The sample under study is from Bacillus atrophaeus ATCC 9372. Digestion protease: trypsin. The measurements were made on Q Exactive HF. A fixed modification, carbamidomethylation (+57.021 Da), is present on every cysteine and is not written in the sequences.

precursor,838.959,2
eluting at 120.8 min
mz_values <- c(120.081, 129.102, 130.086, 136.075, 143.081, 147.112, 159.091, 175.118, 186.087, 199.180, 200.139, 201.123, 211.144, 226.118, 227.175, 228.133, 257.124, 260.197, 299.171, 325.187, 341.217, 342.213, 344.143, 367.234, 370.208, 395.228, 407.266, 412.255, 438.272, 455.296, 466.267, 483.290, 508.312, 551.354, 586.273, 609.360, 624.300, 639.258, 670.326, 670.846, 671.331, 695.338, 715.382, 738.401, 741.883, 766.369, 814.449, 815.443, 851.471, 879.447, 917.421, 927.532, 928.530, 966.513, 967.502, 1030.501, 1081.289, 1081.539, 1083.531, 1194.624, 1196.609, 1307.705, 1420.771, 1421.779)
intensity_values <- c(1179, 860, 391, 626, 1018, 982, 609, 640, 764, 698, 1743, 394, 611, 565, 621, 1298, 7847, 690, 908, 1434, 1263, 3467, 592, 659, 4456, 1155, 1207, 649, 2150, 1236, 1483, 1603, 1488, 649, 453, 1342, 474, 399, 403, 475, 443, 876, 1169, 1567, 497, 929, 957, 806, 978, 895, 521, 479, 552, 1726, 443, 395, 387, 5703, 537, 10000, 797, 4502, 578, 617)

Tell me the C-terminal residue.
K, that is, lysine.

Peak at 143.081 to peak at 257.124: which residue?
The interval measures 114.043 and matches asparagine (N), residue mass 114.043.

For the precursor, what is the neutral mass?
1675.903 Da, found by subtracting 1.00728 from the m/z and multiplying the difference by 2.

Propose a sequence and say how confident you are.
1. AANLLLDDIETTFLK | 99%

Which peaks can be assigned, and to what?
imm. F 120.081, y1-H2O 129.102, y1-NH3 130.086, b2 143.081, y1 147.112, internal-AN 186.087, internal-LL-CO 199.180, internal-NL-CO 200.139, internal-LL 227.175, internal-NL 228.133, b3 257.124, y2 260.197, internal-ANL 299.171, internal-NLL 341.217, a4 342.213, internal-LDD 344.143, b4 370.208, y3 407.266, internal-ANLL 412.255, a5 455.296, b5-NH3 466.267, b5 483.290, y4 508.312, y5 609.360, y6 738.401, y8 966.513, y9 1081.539, y10 1194.624, y11 1307.705

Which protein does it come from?
Iron(III) dicitrate transporter binding lipoprotein (BATR1942_01785, A0ABN3Z772), residues 309 to 323.

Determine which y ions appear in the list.
y1, y2, y3, y4, y5, y6, y8, y9, y10 and y11.

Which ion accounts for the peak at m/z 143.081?
Peak m/z 143.081 -> b2: the first 2 residues (AA), charge 1+.

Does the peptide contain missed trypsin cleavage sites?
No, none.